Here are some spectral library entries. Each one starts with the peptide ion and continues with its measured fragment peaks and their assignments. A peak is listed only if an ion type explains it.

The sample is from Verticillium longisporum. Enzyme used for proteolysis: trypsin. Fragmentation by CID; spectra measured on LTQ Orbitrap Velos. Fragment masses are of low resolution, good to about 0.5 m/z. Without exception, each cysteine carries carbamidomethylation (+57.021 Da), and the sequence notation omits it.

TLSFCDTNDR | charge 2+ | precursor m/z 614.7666
187.1 <8> a2
215.1 <29> b2
390.7 <9> y6++
404.2 <12> y3
464.4 <12> y7++
505.3 <30> y4
507.8 <61> y8++
564.4 <6> y9++
603.2 <17> y5-NH3
606.0 <90> parent-H2O++
724.4 <6> b6
927.3 <15> y7
997.4 <10> y8-NH3
1014.4 <100> y8
1015.4 <28> y8 isotope
P(correct): 99%

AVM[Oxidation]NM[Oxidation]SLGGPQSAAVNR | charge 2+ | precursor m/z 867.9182
289.2 <13> y2
388.3 <13> y3
432.3 <5> b4
459.3 <28> y4
460.2 <5> y4 isotope
530.4 <16> y5
599.4 <5> y6-H2O
617.3 <24> y6
666.4 <15> b6
761.3 <15> b7-H2O
779.2 <19> b7
780.3 <5> b7 isotope
782.9 <19> y15++
823.5 <8> y16-H2O++
836.6 <24> b8
842.4 <24> y8
858.9 <11> parent-H2O++
899.5 <31> y9
956.6 <100> y10
957.6 <12> y10 isotope
1069.6 <11> y11
1070.8 <5> y11 isotope
1118.5 <12> b11
1156.6 <24> y12
1205.5 <5> b12
1258.5 <14> b13-H2O
1276.5 <15> b13
1277.5 <5> b13 isotope
1347.4 <22> b14
1417.9 <15> y14
1428.7 <5> b15-H2O
1446.7 <31> b15
1560.5 <11> b16
P(correct): 99%

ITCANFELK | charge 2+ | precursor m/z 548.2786
215.2 <9> b2
260.3 <6> y2
357.2 <14> b3-H2O
375.2 <3> b3
441.3 <46> y7++
446.2 <7> b4
491.8 <31> y8++
539.1 <66> parent-H2O++
650.4 <18> y5
721.4 <31> y6
836.4 <5> b7
881.5 <100> y7
982.6 <12> y8
P(correct): 99%

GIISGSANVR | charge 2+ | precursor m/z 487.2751
171.1 <5> b2
175.2 <2> y1
274.3 <5> y2
284.2 <11> b3
353.4 <2> b4-H2O
371.2 <21> b4
388.3 <9> y3
393.4 <9> y8-H2O++
402.3 <64> y8++
410.2 <3> b5-H2O
428.3 <4> b5
459.4 <11> y4
478.4 <42> parent-H2O++
497.4 <3> b6-H2O
515.3 <5> b6
546.4 <16> y5
586.5 <5> b7
603.5 <66> y6
690.5 <100> y7
700.3 <4> b8
782.4 <2> b9-NH3
785.5 <3> y8-H2O
799.4 <4> b9
803.5 <28> y8
P(correct): 99%

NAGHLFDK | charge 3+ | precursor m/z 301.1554
86.1 <11> L/I immonium
158.1 <8> a2
186.2 <8> b2
261.7 <4> y4++
358.8 <100> y6++
394.4 <41> y7++
P(correct): 95%